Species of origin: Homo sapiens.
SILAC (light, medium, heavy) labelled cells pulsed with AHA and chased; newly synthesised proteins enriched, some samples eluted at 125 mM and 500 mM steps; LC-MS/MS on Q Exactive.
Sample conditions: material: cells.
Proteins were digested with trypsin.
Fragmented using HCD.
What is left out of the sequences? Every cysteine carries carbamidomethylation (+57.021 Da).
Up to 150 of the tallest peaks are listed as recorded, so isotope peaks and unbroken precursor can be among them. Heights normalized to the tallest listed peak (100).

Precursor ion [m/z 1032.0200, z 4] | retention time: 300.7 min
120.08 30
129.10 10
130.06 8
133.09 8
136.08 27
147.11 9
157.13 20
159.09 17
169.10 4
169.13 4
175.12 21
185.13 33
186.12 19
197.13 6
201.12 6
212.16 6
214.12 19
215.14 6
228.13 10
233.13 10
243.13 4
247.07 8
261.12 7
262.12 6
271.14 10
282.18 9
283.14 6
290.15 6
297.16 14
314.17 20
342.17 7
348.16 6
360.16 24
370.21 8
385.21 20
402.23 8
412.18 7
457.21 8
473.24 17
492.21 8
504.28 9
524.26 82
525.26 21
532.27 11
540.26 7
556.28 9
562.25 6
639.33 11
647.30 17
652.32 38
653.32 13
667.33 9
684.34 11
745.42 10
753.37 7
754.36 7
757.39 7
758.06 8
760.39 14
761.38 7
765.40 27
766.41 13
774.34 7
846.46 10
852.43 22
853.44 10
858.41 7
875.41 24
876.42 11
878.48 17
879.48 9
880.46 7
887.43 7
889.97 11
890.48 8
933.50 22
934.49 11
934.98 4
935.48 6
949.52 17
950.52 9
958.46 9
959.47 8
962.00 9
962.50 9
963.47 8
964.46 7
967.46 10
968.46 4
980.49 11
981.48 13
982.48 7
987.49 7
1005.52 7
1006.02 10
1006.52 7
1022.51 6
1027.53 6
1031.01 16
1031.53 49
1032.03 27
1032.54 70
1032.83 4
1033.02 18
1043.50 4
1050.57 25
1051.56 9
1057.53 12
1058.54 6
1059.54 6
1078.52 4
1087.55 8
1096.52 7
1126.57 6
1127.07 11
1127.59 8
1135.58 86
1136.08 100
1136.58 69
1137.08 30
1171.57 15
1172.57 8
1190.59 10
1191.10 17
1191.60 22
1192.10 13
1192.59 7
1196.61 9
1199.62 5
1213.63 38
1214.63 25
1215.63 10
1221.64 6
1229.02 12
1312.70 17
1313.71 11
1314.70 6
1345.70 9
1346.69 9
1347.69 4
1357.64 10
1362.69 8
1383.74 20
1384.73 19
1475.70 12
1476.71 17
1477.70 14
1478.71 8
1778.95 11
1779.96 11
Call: ALEAFDLDPAQWGVNVQPYSGSPANLAVYTALLQPHDR via the M+1 peak, probability 80% / ALEAFDLDPAQWGVN[Deamidated]VQPYSGSPANLAVYTALLQPHDR, probability 5%
A deamidated peptide is hard to tell from a heavier isotope of the unmodified one.
Protein match: Serine hydroxymethyltransferase, mitochondrial (SHMT2, P34897) | Position in protein: 123-160 | Precursor neutral mass: 4124.051 Da (M+1 peak)
Peaks accounted for (top candidate): 175.12: y1; 290.15: y2; 524.26: y4; 652.32: y5; 765.40: y6; 878.48: y7; 949.52: y8; 1050.57: y9; 1213.63: y10; 1312.70: y11; 1383.74: y12; 1778.95: y16; 889.97: y16^2; 933.50: y17^2; 962.00: y18^2; 1005.52: y19^2; 1135.58: y21^2; 757.39: y21^3; 1199.62: y22^2; 185.13: b2; 314.17: b3; 385.21: b4; 532.27: b5; 647.30: b6; 760.39: b7; 875.41: b8; 1043.50: b10; 1171.57: b11; 1357.64: b12; 1196.61: y10-NH3; 1126.57: y21-H2O^2; 1127.07: y21-NH3^2; 1190.59: y22-H2O^2; 1191.10: y22-NH3^2; 157.13: a2; 504.28: a5; 169.10: PA internal; 186.12: VN-CO internal; 214.12: VN internal; 215.14: LE-CO internal; 228.13: VQ internal; 233.13: PY-CO internal; 243.13: LE internal; 261.12: PY internal; 271.14: GVN internal; 283.14: PAN internal; 297.16: PAQ internal; 348.16: EAF internal; 370.21: GVNV internal; 412.18: DPAQ internal; 492.21: PYSGS internal; 639.33: PAQWGV internal; 120.08: imm F; 136.08: imm Y; 159.09: imm W; 525.26: y4+i; 653.32: y5+i; 761.38: b7+i; 766.41: y6+i; 876.42: b8+i; 879.48: y7+i; 890.48: y16^2+i; 962.50: y18^2+i; 1006.02: y19^2+i; 1006.52: y19^2+2i; 1136.08: y21^2+i; 1136.58: y21^2+2i; 1137.08: y21^2+3i; 1172.57: b11+i; 1191.60: y22-NH3^2+i; 1192.10: y22-NH3^2+2i; 1214.63: y10+i; 1215.63: y10+2i; 1313.71: y11+i; 1314.70: y11+2i; 1779.96: y16+i